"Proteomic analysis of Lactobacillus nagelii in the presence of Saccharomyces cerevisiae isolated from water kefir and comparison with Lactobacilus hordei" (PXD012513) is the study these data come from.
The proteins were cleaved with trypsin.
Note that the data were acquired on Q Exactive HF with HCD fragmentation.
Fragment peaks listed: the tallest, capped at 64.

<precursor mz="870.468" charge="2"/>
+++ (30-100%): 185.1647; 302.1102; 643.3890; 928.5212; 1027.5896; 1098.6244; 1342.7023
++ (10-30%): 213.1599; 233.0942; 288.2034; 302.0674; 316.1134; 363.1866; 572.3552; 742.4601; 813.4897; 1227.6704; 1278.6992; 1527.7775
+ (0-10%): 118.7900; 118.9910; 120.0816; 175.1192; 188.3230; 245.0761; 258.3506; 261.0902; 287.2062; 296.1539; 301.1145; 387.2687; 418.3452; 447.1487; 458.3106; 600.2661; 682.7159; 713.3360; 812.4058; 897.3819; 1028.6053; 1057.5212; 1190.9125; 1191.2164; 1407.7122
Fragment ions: y9 928.5212 | y10 1027.5896 | a2 185.1647 | y6 643.3890 | y13 1342.7023 | y11 1098.6244 | y8 813.4897 | b2 213.1599 | y7 742.4601 | y5 572.3552 | y12 1227.6704 | y2 288.2034 | y15 1527.7775 | int(DEA) 316.1134 | y1 175.1192 | b7 713.3360 | y3 387.2687 | b8 812.4058 | int(GQD) 301.1145 | int(DE) 245.0761 | y4 458.3106
First choice: VIGQDEAVDAVANAVIR
Conf.: 65%
Close rivals: VIGQDEAVDAVANAVLR - 35%
Neutral mass: 1738.921 Da